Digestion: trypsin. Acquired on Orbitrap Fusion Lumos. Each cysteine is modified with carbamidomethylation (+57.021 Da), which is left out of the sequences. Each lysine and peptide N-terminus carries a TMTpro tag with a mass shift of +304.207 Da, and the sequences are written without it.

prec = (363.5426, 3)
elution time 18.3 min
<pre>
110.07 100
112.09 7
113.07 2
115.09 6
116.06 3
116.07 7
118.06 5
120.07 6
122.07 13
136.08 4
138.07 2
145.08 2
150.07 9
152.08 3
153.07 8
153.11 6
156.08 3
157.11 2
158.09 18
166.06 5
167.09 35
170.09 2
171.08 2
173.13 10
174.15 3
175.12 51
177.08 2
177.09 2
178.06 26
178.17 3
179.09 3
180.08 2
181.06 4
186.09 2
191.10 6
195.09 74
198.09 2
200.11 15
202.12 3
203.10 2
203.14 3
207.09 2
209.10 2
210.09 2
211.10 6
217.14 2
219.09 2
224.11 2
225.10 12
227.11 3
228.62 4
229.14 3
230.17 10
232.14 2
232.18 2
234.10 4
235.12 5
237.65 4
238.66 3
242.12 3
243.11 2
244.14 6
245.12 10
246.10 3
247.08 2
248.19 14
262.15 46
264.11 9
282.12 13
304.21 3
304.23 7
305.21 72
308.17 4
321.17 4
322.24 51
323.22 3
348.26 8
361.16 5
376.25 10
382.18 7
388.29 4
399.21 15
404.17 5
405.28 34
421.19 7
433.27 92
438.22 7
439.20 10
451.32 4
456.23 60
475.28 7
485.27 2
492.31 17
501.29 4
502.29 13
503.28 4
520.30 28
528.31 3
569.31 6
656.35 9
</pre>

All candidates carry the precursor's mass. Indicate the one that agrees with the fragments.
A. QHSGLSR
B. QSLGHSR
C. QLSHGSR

Pick B, QSLGHSR. Matched b and y ions by option: 4 for A, 10 for B and 6 for C.

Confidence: 99%
Ions assigned: 110.07 -> imm H; 112.09 -> imm R-NH3; 157.11 -> y1-H2O; 158.09 -> y1-NH3; 167.09 -> int(GH-CO); 175.12 -> y1; 191.10 -> y3-H2O++; 195.09 -> int(GH); 200.11 -> y3++; 207.09 -> int(HS-H2O); 225.10 -> int(HS); 228.62 -> y4++; 244.14 -> y2-H2O; 245.12 -> y2-NH3; 262.15 -> y2; 264.11 -> int(GHS-H2O); 282.12 -> int(GHS); 305.21 -> whole tag; 308.17 -> int(LGH); 382.18 -> y3-NH3; 399.21 -> y3; 405.28 -> a1; 433.27 -> b1; 438.22 -> y4-H2O; 439.20 -> y4-NH3; 456.23 -> y4; 492.31 -> a2; 502.29 -> b2-H2O; 503.28 -> b2-NH3; 520.30 -> b2; 569.31 -> y5; 656.35 -> y6